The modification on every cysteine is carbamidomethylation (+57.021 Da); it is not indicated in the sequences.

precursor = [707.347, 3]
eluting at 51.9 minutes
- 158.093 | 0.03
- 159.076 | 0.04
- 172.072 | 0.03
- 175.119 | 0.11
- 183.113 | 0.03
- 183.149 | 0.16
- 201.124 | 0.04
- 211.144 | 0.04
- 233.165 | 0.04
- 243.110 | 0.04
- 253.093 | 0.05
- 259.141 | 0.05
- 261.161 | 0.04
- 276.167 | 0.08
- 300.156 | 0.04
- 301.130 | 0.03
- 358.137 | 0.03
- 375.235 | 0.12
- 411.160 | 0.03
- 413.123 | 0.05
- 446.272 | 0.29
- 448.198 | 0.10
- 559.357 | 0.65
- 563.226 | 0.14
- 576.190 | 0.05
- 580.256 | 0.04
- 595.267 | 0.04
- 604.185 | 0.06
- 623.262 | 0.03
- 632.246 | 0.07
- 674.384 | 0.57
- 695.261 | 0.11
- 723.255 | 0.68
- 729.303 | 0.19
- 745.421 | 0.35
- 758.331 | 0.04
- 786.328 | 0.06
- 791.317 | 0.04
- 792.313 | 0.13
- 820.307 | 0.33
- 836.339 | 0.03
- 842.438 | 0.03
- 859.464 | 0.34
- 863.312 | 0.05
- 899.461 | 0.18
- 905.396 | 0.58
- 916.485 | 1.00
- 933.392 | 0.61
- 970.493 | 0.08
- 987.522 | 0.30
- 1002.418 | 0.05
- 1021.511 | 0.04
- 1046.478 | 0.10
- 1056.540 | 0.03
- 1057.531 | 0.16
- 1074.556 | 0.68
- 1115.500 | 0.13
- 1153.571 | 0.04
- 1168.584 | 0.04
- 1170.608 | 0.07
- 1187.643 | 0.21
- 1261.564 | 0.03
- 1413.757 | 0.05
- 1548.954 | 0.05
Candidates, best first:
  FYHDCPILSAGNADLAVTR, 0.99
PTMs: only the fixed ones | Elemental formula: C93H142N26O29S | Calculated monoisotopic mass: 2119.0157 Da | Matched intensity: 90% | Bonds covered: 16 of 18 | From protein: Arginine--tRNA ligase (argS, A0AAE6IVN8) | Neutral mass: 2119.019 Da
Ions assigned: 158.093 (y1-NH3) | 159.076 (internal SA) | 172.072 (internal GN) | 175.119 (y1) | 183.113 (internal LS-H2O) | 183.149 (internal PI-CO) | 201.124 (internal LS) | 211.144 (internal PI) | 243.110 (internal AGN) | 253.093 (internal HD) | 259.141 (y2-NH3) | 276.167 (y2) | 300.156 (internal ADL) | 301.130 (internal YH) | 358.137 (internal GNAD) | 375.235 (y3) | 413.123 (internal HDC) | 446.272 (y4) | 448.198 (b3) | 559.357 (y5) | 563.226 (b4) | 576.190 (internal YHDC) | 674.384 (y6) | 695.261 (a5) | 723.255 (b5) | 745.421 (y7) | 792.313 (a6) | 820.307 (b6) | 842.438 (y8-NH3) | 859.464 (y8) | 899.461 (y9-NH3) | 905.396 (a7) | 916.485 (y9) | 933.392 (b7) | 970.493 (y10-NH3) | 987.522 (y10) | 1046.478 (b8) | 1056.540 (y11-H2O) | 1057.531 (y11-NH3) | 1074.556 (y11) | 1115.500 (b9-H2O) | 1170.608 (y12-NH3) | 1187.643 (y12) | 1261.564 (b11)

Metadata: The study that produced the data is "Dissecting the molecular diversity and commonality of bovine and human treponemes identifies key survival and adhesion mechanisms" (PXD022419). Recorded for this sample: organism: Treponema phagedenis; material: cell pellet. Enzyme used for proteolysis: trypsin. The mass spectrometer was Q Exactive.